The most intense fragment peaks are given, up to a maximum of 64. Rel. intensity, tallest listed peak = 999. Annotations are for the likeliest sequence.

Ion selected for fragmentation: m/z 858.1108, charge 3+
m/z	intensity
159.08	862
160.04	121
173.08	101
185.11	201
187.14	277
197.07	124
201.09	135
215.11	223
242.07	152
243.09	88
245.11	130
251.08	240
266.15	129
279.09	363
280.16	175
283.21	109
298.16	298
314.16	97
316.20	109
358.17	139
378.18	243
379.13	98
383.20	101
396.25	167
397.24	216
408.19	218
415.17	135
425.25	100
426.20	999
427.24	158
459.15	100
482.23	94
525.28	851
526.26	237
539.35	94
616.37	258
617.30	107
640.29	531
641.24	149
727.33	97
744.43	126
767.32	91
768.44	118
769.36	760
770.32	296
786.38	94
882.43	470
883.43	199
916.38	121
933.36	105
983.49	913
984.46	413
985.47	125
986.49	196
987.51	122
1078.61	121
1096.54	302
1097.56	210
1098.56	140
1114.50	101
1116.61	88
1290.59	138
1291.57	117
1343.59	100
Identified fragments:
426.20  y4
983.49  y9
159.08  imm. W
525.28  y5
769.36  y7
640.29  y6
882.43  y8
984.46  y9 iso1
1096.54  y10
298.16  b3-18
770.32  y7 iso1
187.14  a2
526.26  y5 iso1
215.11  b2
408.19  y4-18
397.24  b4-18
1097.56  y10 iso1
185.11  y1
883.43  y8 iso1
427.24  y4 iso1
242.07  y2
641.24  y6 iso1
1290.59  b12
415.17  b4
197.07  b2-18
768.44  b8-18
1291.57  b12 iso1
316.20  b3
933.36  b9
786.38  b8
Rank 1: LTTVLNSGFLDEWLTLEDVPSGR(+10.01)
Match confidence: high, 99%
Molecular formula: C109[13C]6H180N24[15N]4O38 | Monoisotopic mass: 2571.3096 Da | Mass error: +0.4 ppm | Matched intensity: 68% | Species: Homo sapiens | Residues whose order the peaks leave open: L1-T2, L5-G8, L10-E12, P20-S21

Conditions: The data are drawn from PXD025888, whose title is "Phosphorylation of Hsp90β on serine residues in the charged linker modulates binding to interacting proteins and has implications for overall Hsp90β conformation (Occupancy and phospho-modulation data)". The sample comes from Homo sapiens. Measurements were performed with Orbitrap Fusion as the instrument. Fragment masses are of low resolution, good to about 0.5 m/z.